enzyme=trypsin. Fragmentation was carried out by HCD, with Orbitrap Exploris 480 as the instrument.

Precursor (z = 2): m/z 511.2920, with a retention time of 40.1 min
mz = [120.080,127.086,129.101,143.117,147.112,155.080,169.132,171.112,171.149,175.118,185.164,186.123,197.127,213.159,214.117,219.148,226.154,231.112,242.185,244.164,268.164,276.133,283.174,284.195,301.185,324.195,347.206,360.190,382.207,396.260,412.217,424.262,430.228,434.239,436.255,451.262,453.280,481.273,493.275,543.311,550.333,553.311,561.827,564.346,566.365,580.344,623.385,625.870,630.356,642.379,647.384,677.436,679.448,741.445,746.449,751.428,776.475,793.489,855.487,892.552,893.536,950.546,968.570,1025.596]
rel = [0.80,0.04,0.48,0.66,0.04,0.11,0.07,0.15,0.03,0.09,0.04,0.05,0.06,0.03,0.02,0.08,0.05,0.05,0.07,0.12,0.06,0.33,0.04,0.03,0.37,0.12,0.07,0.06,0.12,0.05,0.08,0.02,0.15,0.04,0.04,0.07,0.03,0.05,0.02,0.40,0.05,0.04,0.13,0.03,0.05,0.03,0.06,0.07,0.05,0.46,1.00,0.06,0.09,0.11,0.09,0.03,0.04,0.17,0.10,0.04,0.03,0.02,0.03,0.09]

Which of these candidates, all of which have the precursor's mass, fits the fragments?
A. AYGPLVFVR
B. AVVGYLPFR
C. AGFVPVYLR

Which one? C, AGFVPVYLR. Matched b and y ions per candidate: 2 for A, 3 for B and 8 for C.

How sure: almost certain, 99%
Peak identities:
| m/z | ion |
|---|---|
| 120.080 | imm F |
| 175.118 | y1 |
| 276.133 | b3 |
| 324.195 | y5^2 |
| 360.190 | int(PVY) |
| 434.239 | y3-17 |
| 451.262 | y3 |
| 550.333 | y4 |
| 553.311 | b6-18 |
| 630.356 | y5-17 |
| 647.384 | y5 |
| 746.449 | y6 |
| 950.546 | y8 |